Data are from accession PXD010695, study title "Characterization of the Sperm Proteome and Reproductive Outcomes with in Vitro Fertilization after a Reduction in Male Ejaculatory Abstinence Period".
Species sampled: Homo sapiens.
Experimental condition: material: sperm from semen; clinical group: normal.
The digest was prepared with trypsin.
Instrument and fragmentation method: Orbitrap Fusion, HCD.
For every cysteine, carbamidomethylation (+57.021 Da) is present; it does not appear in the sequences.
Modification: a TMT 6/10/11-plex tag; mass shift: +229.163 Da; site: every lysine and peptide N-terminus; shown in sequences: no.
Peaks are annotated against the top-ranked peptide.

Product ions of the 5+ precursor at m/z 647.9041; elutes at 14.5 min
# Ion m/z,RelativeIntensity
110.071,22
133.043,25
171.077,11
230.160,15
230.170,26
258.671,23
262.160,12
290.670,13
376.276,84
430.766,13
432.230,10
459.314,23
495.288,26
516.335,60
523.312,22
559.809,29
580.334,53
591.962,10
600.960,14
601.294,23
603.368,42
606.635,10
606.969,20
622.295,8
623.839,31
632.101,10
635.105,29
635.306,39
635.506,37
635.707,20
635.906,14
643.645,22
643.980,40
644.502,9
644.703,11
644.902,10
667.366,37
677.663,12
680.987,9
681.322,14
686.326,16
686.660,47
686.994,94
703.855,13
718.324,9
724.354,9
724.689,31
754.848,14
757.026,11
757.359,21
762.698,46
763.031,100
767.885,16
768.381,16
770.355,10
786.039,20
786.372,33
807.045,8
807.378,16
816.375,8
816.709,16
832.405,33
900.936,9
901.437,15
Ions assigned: none
Candidates, best first: no confident match
Measured neutral mass: 3234.484 Da